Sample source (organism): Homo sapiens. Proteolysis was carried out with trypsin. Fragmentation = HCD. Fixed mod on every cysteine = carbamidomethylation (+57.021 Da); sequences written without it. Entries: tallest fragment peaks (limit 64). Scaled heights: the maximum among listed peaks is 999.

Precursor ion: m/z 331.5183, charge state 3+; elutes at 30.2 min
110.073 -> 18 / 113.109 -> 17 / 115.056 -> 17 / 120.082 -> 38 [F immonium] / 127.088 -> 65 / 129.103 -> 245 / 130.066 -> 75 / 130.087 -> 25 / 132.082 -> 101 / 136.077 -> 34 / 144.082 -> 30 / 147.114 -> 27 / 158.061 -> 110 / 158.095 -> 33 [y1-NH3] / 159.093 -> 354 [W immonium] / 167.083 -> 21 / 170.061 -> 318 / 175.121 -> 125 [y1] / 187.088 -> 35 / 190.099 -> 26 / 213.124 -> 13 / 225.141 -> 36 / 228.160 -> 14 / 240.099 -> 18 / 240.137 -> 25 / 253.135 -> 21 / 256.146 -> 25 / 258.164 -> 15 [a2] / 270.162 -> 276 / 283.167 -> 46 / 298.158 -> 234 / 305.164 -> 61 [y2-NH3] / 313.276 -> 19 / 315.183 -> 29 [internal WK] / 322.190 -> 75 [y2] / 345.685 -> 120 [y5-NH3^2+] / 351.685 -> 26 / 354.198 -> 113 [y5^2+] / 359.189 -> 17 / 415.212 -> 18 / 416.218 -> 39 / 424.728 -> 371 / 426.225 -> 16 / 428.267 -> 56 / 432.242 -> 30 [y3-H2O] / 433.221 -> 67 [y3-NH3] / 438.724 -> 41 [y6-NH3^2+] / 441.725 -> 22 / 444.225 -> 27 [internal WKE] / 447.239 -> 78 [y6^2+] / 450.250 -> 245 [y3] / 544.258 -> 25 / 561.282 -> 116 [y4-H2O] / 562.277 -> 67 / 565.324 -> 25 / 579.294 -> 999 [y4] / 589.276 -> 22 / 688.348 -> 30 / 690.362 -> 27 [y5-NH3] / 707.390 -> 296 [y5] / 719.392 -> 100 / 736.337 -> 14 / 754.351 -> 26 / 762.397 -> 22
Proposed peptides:
1. VWKEQFR	confident, 99%
Chemical formula: C47H69N13O11
Calculated mass: 991.5240 Da
Error: +9.2 ppm
Source protein: F-box only protein 21 (FBXO21, O94952)
Location: 72-78
Species: Homo sapiens
Observed mass: 991.533 Da